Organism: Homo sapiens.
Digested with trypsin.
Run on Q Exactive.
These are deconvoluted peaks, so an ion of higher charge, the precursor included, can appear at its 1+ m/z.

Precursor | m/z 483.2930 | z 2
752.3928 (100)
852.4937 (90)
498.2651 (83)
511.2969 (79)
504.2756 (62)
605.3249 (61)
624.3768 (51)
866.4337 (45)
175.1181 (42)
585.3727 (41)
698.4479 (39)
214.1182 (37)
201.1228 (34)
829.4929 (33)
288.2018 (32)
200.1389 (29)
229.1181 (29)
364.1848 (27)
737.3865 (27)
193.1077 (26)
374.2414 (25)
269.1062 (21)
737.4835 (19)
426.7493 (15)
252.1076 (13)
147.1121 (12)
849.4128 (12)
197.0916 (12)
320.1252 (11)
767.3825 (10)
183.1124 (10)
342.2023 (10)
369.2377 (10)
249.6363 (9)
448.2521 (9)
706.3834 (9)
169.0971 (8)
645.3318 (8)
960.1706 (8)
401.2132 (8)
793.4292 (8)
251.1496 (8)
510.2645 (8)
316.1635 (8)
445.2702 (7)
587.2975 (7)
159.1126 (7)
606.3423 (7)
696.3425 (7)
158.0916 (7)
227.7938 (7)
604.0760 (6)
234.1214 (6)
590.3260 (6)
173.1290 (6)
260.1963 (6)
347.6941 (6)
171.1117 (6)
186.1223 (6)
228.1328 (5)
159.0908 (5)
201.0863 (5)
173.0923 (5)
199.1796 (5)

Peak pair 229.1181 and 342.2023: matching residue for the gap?
The two peaks differ by 113.0842; this matches leucine or isoleucine (L/I), residue mass 113.0841.

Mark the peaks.
147.1121 [y1], 201.1228 [a2], 229.1181 [b2], 260.1963 [y2], 342.2023 [b3], 369.2377 [y6^2+], 374.2414 [y3], 426.7493 [y7^2+], 511.2969 [y4], 624.3768 [y5], 706.3834 [b6], 852.4937 [y7]

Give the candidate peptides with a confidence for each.
IDIIHNLK
Assignment confidence: 99%